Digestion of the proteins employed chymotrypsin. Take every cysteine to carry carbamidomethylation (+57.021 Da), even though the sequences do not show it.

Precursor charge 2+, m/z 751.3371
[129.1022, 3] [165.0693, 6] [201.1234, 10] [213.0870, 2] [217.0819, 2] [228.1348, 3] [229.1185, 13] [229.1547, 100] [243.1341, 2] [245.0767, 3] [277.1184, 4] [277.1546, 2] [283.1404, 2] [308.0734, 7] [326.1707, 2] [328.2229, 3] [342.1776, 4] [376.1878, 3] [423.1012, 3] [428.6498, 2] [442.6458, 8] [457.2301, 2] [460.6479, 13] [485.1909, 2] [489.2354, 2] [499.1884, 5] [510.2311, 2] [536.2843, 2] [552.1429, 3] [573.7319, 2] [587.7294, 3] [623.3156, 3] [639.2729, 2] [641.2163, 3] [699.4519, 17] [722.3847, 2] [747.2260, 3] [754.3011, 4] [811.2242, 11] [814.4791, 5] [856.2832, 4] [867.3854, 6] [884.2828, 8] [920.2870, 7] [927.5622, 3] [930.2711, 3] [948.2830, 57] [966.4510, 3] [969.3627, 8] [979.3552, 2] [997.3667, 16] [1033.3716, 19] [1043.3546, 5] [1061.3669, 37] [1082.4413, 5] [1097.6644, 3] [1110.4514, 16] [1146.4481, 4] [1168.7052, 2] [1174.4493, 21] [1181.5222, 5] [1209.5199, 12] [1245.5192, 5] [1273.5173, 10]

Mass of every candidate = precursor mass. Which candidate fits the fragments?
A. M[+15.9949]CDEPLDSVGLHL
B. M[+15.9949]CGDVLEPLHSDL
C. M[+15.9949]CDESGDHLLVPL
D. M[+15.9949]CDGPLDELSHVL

Candidate C.

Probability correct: 0.99
Peaks accounted for:
ion	m/z
internal-ES	217.0819
y2	229.1547
internal-DE	245.0767
b2	308.0734
y3	328.2229
b3	423.1012
b4	552.1429
b10(2+)	587.7294
b7-CH4SO	747.2260
b7	811.2242
b8-CH4SO	884.2828
a8	920.2870
b8-H2O	930.2711
b8	948.2830
b9-CH4SO	997.3667
a9	1033.3716
b9-H2O	1043.3546
b9	1061.3669
b10-CH4SO	1110.4514
a10	1146.4481
b10	1174.4493
b11-CH4SO	1209.5199
a11	1245.5192
b11	1273.5173